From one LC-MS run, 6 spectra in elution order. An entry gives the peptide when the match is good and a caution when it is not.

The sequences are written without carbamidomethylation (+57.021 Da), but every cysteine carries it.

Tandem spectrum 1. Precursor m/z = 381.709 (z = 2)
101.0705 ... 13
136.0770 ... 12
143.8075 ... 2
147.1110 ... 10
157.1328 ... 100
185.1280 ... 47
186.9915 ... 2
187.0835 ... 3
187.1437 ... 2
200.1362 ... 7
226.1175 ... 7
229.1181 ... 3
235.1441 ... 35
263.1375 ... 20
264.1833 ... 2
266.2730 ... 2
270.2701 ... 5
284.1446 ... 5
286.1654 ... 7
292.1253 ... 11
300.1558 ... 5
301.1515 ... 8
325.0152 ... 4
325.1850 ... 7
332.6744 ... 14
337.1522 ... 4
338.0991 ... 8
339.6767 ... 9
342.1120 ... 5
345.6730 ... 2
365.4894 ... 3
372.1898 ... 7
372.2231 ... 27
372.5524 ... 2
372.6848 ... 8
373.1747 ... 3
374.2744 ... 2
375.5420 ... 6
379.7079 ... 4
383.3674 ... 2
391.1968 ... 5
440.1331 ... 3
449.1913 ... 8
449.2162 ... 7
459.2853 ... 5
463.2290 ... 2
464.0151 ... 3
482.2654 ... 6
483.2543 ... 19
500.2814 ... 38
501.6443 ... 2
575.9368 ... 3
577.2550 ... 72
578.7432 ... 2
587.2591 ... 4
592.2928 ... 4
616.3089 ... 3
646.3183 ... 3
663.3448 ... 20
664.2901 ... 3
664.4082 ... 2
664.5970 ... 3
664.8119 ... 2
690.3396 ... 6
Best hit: VYQGPAK
Confidence: 98%
Precursor neutral mass: 761.403 Da
Identified fragments:
101.0705 ... 13 imm(Q)
136.0770 ... 12 imm(Y)
143.8075 ... 2 n/a
147.1110 ... 10 y1
157.1328 ... 100 n/a
185.1280 ... 47 n/a
186.9915 ... 2 n/a
187.0835 ... 3 n/a
187.1437 ... 2 n/a
200.1362 ... 7 n/a
226.1175 ... 7 int(GPA)
229.1181 ... 3 n/a
235.1441 ... 35 a2
263.1375 ... 20 b2
264.1833 ... 2 n/a
266.2730 ... 2 n/a
270.2701 ... 5 n/a
284.1446 ... 5 n/a
286.1654 ... 7 n/a
292.1253 ... 11 n/a
300.1558 ... 5 n/a
301.1515 ... 8 n/a
325.0152 ... 4 n/a
325.1850 ... 7 n/a
332.6744 ... 14 n/a
337.1522 ... 4 n/a
338.0991 ... 8 n/a
339.6767 ... 9 n/a
342.1120 ... 5 n/a
345.6730 ... 2 n/a
365.4894 ... 3 n/a
372.1898 ... 7 n/a
372.2231 ... 27 y4
372.5524 ... 2 n/a
372.6848 ... 8 n/a
373.1747 ... 3 n/a
374.2744 ... 2 n/a
375.5420 ... 6 n/a
379.7079 ... 4 n/a
383.3674 ... 2 n/a
391.1968 ... 5 b3
440.1331 ... 3 n/a
449.1913 ... 8 n/a
449.2162 ... 7 n/a
459.2853 ... 5 n/a
463.2290 ... 2 n/a
464.0151 ... 3 n/a
482.2654 ... 6 n/a
483.2543 ... 19 y5-NH3
500.2814 ... 38 y5
501.6443 ... 2 n/a
575.9368 ... 3 n/a
577.2550 ... 72 n/a
578.7432 ... 2 n/a
587.2591 ... 4 n/a
592.2928 ... 4 n/a
616.3089 ... 3 b6
646.3183 ... 3 y6-NH3
663.3448 ... 20 y6
664.2901 ... 3 n/a
664.4082 ... 2 n/a
664.5970 ... 3 n/a
664.8119 ... 2 n/a
690.3396 ... 6 n/a

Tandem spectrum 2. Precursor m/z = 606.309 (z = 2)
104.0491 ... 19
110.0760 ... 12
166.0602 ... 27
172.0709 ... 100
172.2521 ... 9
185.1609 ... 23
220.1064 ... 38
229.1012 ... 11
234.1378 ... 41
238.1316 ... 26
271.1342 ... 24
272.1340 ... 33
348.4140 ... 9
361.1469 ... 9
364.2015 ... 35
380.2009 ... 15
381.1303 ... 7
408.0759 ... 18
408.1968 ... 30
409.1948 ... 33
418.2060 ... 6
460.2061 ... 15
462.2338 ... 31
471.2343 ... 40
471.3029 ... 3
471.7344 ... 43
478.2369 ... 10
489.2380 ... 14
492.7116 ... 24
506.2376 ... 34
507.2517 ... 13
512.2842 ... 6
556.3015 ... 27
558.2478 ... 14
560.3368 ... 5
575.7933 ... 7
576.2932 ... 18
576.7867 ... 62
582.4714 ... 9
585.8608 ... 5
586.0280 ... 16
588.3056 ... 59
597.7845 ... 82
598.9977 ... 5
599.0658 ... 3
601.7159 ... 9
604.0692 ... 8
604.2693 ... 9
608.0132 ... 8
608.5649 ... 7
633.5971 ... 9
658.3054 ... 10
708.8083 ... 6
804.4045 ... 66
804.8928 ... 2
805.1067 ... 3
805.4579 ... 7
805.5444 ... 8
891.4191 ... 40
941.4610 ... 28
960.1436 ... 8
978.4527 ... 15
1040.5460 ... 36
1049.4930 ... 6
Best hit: no peptide assigned
Precursor neutral mass: 1210.603 Da

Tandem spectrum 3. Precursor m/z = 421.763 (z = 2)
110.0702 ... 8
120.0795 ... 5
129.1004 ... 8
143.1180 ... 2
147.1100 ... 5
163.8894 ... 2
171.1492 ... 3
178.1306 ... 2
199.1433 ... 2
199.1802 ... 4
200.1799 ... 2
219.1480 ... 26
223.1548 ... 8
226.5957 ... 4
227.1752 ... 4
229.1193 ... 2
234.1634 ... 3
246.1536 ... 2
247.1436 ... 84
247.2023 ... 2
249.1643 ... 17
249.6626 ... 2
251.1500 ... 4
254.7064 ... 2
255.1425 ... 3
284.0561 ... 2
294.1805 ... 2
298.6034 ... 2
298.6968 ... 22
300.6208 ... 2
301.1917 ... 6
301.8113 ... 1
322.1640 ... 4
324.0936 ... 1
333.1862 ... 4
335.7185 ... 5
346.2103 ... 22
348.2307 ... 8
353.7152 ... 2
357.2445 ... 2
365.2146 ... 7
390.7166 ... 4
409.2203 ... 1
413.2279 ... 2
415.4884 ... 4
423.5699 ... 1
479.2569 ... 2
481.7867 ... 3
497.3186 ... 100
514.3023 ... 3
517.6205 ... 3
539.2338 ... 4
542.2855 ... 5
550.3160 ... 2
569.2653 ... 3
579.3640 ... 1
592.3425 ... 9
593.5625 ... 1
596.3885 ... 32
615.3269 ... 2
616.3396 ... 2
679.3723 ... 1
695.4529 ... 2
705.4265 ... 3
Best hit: unknown
Precursor neutral mass: 841.511 Da

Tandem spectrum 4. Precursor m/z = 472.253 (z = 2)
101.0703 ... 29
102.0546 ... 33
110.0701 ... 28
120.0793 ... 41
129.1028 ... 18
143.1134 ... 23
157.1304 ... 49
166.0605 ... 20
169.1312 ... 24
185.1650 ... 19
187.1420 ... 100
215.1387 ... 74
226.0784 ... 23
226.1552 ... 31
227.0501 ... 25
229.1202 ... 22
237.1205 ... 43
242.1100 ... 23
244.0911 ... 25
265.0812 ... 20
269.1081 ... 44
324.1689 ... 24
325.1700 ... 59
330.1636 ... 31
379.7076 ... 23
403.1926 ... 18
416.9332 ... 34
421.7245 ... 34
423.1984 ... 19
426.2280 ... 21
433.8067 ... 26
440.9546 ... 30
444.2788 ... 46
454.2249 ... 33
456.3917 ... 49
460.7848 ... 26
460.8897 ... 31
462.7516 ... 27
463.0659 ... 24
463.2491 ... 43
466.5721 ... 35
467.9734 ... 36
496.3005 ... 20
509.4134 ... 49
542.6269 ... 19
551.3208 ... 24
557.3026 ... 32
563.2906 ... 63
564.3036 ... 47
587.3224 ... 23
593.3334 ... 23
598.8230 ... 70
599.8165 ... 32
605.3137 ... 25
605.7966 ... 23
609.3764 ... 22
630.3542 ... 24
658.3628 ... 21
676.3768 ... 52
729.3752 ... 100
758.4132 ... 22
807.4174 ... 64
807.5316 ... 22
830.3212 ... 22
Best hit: none found
Precursor neutral mass: 942.491 Da

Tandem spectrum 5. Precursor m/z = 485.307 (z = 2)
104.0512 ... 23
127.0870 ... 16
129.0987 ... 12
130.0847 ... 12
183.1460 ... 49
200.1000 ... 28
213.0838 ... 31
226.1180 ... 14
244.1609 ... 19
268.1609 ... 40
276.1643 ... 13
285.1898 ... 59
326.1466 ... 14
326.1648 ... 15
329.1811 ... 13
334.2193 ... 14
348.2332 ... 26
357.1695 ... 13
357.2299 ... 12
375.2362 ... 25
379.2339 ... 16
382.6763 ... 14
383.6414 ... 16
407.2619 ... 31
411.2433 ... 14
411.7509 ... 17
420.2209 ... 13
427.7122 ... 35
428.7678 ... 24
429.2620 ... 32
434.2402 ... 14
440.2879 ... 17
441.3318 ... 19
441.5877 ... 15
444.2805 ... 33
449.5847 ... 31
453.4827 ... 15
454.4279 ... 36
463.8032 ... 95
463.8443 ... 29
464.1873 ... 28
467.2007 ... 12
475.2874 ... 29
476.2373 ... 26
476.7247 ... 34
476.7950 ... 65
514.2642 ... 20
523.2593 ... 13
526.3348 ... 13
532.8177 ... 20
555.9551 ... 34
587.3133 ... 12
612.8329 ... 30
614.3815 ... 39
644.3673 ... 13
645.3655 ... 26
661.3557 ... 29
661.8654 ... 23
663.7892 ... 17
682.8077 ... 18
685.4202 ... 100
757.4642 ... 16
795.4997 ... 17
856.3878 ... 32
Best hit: no reliable match
Precursor neutral mass: 968.599 Da

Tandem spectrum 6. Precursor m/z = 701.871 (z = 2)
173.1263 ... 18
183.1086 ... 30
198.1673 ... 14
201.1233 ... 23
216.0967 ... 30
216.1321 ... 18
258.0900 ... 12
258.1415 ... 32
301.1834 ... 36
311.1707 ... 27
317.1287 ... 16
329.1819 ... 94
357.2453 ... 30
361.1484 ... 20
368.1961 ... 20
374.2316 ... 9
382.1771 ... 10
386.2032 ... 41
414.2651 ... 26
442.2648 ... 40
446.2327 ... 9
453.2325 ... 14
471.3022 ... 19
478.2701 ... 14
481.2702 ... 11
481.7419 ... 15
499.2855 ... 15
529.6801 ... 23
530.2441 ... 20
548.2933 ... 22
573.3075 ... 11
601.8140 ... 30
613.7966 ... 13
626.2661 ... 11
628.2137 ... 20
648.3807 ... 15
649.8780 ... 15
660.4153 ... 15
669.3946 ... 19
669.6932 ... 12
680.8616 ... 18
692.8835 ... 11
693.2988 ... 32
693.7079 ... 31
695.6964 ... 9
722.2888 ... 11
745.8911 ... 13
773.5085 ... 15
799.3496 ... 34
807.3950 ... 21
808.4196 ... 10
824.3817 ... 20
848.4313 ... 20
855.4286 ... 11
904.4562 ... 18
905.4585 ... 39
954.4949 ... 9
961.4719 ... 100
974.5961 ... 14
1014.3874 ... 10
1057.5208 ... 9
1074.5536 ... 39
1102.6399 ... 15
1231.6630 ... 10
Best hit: ISGAIGPCVSLNSK
Confidence: 99%
Precursor neutral mass: 1401.727 Da
Identified fragments:
173.1263 ... 18 a2
183.1086 ... 30 n/a
198.1673 ... 14 n/a
201.1233 ... 23 b2
216.0967 ... 30 int(SGA)
216.1321 ... 18 y2-H2O
258.0900 ... 12 n/a
258.1415 ... 32 b3
301.1834 ... 36 a4
311.1707 ... 27 b4-H2O
317.1287 ... 16 n/a
329.1819 ... 94 b4
357.2453 ... 30 n/a
361.1484 ... 20 n/a
368.1961 ... 20 n/a
374.2316 ... 9 n/a
382.1771 ... 10 n/a
386.2032 ... 41 n/a
414.2651 ... 26 n/a
442.2648 ... 40 b5
446.2327 ... 9 n/a
453.2325 ... 14 n/a
471.3022 ... 19 n/a
478.2701 ... 14 n/a
481.2702 ... 11 b6-H2O
481.7419 ... 15 n/a
499.2855 ... 15 b6
529.6801 ... 23 n/a
530.2441 ... 20 n/a
548.2933 ... 22 y5
573.3075 ... 11 y11 2+
601.8140 ... 30 y12 2+
613.7966 ... 13 n/a
626.2661 ... 11 n/a
628.2137 ... 20 n/a
648.3807 ... 15 n/a
649.8780 ... 15 n/a
660.4153 ... 15 n/a
669.3946 ... 19 n/a
669.6932 ... 12 n/a
680.8616 ... 18 n/a
692.8835 ... 11 n/a
693.2988 ... 32 n/a
693.7079 ... 31 n/a
695.6964 ... 9 n/a
722.2888 ... 11 n/a
745.8911 ... 13 n/a
773.5085 ... 15 n/a
799.3496 ... 34 n/a
807.3950 ... 21 y7
808.4196 ... 10 n/a
824.3817 ... 20 n/a
848.4313 ... 20 n/a
855.4286 ... 11 b9
904.4562 ... 18 y8
905.4585 ... 39 n/a
954.4949 ... 9 n/a
961.4719 ... 100 y9
974.5961 ... 14 n/a
1014.3874 ... 10 n/a
1057.5208 ... 9 y10-NH3
1074.5536 ... 39 y10
1102.6399 ... 15 n/a
1231.6630 ... 10 n/a

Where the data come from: The biological material was derived from Homo sapiens. Proteomic effects of CRISPR/Cas9-mediated POR knockdown in the human hepatic cell line HepaRG were studied. Two independent POR knockdown lines were compared with a vector control line using label-free LC-MS/MS, with three biological replicates each. Sample details: strain: HepaRG; material: differentiated HepaRG cells; genotype: vector control. Proteolysis: trypsin. Spectra were acquired on 6550 iFunnel Q-TOF LC/MS.